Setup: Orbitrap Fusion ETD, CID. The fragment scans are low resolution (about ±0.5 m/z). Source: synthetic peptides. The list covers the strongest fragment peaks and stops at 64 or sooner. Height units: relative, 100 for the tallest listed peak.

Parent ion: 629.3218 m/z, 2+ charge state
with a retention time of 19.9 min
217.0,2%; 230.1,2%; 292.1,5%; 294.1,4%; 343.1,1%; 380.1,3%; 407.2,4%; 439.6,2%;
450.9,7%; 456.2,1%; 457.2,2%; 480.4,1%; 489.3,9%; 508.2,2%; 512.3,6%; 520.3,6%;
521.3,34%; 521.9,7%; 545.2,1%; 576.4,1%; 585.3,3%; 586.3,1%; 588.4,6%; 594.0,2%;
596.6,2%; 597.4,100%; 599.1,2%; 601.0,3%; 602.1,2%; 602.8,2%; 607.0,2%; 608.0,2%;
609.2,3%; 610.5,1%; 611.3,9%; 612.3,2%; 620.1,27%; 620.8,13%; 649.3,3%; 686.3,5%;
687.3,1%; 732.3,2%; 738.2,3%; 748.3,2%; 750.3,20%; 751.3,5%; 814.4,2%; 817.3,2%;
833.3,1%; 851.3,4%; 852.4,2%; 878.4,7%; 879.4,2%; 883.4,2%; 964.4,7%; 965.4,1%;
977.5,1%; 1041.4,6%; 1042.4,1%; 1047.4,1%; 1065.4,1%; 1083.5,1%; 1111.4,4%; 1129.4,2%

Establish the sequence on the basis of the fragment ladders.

With a charge of 2+, the precursor at m/z 629.3218 amounts to 1256.629 Da as a neutral molecule.

y ladder (C-terminus first), start = water + proton (19.018):
y2 294.1: +275.1 = a gap, perhaps C(+57.02) + D, or F + K/Q, or K/Q + M(+15.99)
y3 407.2: +113.1 = L/I
y4 520.3: +113.1 = L/I
y5 649.3: +129.0 = E
y6 750.3: +101.0 = T
y7 878.4: +128.1 = K/Q
y8 1041.4: +163.0 = Y
From: last y ion; to: whole peptide (MH+); difference: 216.2 = a gap, perhaps D + T, or E + S

b series, reading in from the N-terminus, initial value a proton (1.007):
b2 217.0: +216.0 = a gap, perhaps D + T, or E + S
b3 380.1: +163.1 = Y
b5 609.2: +229.1 = a gap, perhaps D + N, or K/Q + T
b6 738.2: +129.0 = E
b7 851.3: +113.1 = L/I
b8 964.4: +113.1 = L/I
b9 1111.4: +147.0 = tentatively F, or M(+15.99)
Gap between the last b ion and the whole peptide (MH+, less water): 128.2 = K/Q

So far the sequence reads [gap 216.0]Y(K/Q)TELL[gap 147.0](K/Q), with masses in place of the unread parts. I and L are not distinguished.

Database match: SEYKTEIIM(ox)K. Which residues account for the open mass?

216.0 = SE (calculated 216.075)
147.0 = M(ox) (calculated 147.035)
Calculated mass 1256.632 Da; observed 1256.629 Da.

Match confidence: confident
Labelled peaks: 217.0 b2 | 294.1 y2 | 380.1 b3 | 407.2 y3 | 439.6 y7++ | 520.3 y4 | 521.3 y8++ | 609.2 b5 | 620.1 precursor-H2O++ | 649.3 y5 | 738.2 b6 | 750.3 y6 | 751.3 y6 isotope | 851.3 b7 | 852.4 b7 isotope | 878.4 y7 | 879.4 y7 isotope | 964.4 b8 | 965.4 b8 isotope | 1041.4 y8 | 1042.4 y8 isotope | 1111.4 b9